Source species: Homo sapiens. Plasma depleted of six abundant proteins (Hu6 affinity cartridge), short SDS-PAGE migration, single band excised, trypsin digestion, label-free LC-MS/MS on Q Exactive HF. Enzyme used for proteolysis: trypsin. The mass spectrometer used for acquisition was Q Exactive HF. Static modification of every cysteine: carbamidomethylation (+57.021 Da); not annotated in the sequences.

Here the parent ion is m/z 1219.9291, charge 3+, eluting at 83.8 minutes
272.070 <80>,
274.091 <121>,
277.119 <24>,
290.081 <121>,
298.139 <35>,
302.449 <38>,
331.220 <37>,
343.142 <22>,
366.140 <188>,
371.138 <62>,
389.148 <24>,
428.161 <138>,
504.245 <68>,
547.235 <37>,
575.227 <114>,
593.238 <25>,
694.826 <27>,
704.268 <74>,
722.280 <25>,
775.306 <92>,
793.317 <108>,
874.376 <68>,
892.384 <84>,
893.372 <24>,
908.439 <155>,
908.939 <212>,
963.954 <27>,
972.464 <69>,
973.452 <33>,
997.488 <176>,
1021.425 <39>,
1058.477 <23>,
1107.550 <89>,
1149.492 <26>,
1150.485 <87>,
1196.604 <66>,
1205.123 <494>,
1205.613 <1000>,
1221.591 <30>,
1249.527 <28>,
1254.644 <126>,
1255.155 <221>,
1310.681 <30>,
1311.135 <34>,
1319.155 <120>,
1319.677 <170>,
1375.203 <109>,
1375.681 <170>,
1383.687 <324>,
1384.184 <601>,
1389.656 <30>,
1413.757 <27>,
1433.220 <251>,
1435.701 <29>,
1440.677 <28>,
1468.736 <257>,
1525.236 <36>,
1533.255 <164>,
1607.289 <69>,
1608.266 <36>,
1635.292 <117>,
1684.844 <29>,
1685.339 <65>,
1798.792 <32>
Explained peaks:
1384.184 y_24++ isotope
1205.123 y_21++
1383.687 y_24++
1468.736 y_26++
1433.220 y_25++
1255.155 y_22++ isotope
908.939 y_15++ isotope
997.488 y_7
1533.255 y_27++
908.439 y_15++
428.161 b_4-H2O
1254.644 y_22++
290.081 b_2
1319.155 y_23++
1635.292 y_29++
575.227 b_5-H2O
793.317 b_7
775.306 b_7-H2O
1150.485 b_10
892.384 b_8
272.070 b_2-H2O
704.268 b_6-H2O
972.464 y_16++
874.376 b_8-H2O
1196.604 y_21-NH3++
1685.339 y_30++ isotope
371.138 b_3-H2O
1021.425 b_9
331.220 y_2
1684.844 y_30++
1249.527 b_11
963.954 y_16-NH3++
694.826 y_10++
722.280 b_6
593.238 b_5
389.148 b_3
277.119 internal-FE
Best candidate: ECVGFEAVQ[+0.9840]EVPVGLVQPASATLYDYYNPERR (90%)
Calculated mass: 3656.7457 Da | Explained intensity: 65% | Bonds covered: 14 of 31 | Stretches of unproven order: E1-C2, G4-F5, P12-V16, P18-T22, L23-D25, Y26-E30